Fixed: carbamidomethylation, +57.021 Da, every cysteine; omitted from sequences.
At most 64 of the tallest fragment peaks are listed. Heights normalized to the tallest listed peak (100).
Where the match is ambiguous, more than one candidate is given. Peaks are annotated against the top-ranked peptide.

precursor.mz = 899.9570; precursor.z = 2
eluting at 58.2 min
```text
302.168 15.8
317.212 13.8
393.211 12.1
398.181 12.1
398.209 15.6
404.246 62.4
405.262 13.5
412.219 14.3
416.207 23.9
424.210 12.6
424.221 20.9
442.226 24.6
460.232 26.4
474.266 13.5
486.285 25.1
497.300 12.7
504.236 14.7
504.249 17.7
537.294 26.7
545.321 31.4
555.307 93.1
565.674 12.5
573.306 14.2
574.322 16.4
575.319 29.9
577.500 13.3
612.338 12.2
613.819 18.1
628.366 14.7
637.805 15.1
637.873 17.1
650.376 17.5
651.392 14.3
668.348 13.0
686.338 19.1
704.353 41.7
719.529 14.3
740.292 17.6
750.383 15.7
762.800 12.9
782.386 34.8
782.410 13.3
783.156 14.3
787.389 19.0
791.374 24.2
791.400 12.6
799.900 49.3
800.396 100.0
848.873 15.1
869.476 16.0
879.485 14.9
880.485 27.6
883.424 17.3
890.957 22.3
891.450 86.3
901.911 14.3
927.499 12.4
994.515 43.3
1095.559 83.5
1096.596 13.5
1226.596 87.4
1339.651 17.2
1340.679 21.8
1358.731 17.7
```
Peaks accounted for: y3 +AVK 317.212, y4 +S 404.246, y6 +FV 650.376, y8 +TQ 879.485, y9 +D 994.515, y10 +T 1095.559, y11 +M 1226.596, y15++ 799.900, b3 +SIT 302.168, b5 +GT 460.232, b7 +LM 704.353, y5-NH3 486.285, b5-H2O 442.226, b6-H2O 555.307, b7-H2O 686.338, b8-H2O 787.389, parent-H2O++ 890.957, parent-NH3++ 891.450
Shortlist:
  SITGTLMTDTQFVSAVK (confidence 99%)
PTMs: none; Formula: C78H131N19O27S; Explained intensity: 46%; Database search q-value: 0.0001; Observed mass: 1797.899 Da; Cleavage: one end was not made by the enzyme

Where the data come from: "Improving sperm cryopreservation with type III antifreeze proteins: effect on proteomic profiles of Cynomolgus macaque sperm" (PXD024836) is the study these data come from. Recorded for this sample: organism: Macaca fascicularis; material: sperm. The digestion used trypsin. Run on timsTOF Pro.